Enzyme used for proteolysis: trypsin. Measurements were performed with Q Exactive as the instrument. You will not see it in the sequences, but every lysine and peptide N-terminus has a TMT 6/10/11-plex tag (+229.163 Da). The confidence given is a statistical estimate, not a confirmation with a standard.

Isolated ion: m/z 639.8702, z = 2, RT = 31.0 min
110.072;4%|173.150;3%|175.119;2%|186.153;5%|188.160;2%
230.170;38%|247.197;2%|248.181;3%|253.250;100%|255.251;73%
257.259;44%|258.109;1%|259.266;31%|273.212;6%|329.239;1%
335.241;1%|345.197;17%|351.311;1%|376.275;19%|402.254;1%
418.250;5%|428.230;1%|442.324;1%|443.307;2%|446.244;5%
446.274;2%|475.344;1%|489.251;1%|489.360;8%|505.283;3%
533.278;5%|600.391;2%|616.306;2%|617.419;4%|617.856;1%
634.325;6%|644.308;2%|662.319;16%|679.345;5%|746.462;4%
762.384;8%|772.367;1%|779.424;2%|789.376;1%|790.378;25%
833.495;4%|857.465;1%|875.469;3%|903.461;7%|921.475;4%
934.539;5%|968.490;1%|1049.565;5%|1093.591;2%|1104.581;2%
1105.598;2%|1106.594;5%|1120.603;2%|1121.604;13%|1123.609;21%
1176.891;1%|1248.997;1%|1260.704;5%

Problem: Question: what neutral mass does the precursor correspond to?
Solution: The m/z less the proton mass (1.00728), all multiplied by 2, is 1277.726 Da.

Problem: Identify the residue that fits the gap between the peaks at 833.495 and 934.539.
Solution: Observed difference: 101.044. Matching residue: threonine (T). Residue mass: 101.048.

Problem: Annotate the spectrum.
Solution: intact tag at 230.170; b1 at 345.197; y1 at 376.275; a2 at 418.250; b2-H2O at 428.230; b2 at 446.244; y2 at 489.360; a3 at 505.283; b3 at 533.278; y3-NH3 at 600.391; y3 at 617.419; a4 at 634.325; b4-H2O at 644.308; b4 at 662.319; y4 at 746.462; a5 at 762.384; b5-H2O at 772.367; b5 at 790.378; y5 at 833.495; a6 at 875.469; b6 at 903.461; y6 at 934.539

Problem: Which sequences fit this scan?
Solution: DTSEQLK (confidence 99%)

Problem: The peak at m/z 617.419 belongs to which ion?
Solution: m/z 617.419 = y3; the last 3 residues (QLK), charge 1+.

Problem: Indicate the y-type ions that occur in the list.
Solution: y1, y2, y3, y4, y5 and y6.